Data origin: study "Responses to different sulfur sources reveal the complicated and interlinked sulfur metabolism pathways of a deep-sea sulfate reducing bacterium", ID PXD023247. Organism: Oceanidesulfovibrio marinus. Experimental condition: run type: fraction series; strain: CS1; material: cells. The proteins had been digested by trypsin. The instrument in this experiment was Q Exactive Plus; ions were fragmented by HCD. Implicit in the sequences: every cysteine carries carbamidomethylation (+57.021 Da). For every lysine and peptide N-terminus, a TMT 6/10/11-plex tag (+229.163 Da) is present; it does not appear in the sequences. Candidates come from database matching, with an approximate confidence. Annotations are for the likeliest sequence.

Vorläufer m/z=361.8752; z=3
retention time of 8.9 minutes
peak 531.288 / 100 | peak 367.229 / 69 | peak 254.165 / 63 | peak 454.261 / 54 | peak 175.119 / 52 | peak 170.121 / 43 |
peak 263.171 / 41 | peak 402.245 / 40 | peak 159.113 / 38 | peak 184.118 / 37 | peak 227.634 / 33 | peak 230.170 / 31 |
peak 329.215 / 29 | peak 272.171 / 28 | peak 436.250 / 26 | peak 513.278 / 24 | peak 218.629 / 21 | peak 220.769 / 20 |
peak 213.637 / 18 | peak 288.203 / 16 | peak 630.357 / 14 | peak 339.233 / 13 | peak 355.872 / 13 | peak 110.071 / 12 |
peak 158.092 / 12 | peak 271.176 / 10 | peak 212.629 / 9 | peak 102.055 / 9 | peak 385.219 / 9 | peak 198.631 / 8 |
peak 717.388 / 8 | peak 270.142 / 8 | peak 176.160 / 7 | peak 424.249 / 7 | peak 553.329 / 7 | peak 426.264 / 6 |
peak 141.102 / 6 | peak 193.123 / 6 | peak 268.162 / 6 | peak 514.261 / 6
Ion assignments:
102.055	imm E
110.071	imm H
158.092	y1-NH3
175.119	y1
184.118	b1++
218.629	b2-H2O++
227.634	b2++
230.170	cleaved tag
268.162	b3-H2O++
271.176	y2-NH3
288.203	y2
339.233	a1
355.872	p-H2O+++
367.229	b1
385.219	y3-NH3
402.245	y3
426.264	a2
436.250	b2-H2O
454.261	b2
513.278	y4-H2O
514.261	y4-NH3
531.288	y4
553.329	b3
630.357	y5
717.388	y6
Sequence: HSVENLR
Confidence in the match: secure
Molecular formula: C43[13C]4H79N14[15N]O14; Monoisotopic mass: 1082.6035 Da; Intensity explained: 65%; Bond coverage: 6 of 6; Protein: Formyltetrahydrofolate deformylase (purU, A0A6P1ZM78); Neutral mass: 1082.604 Da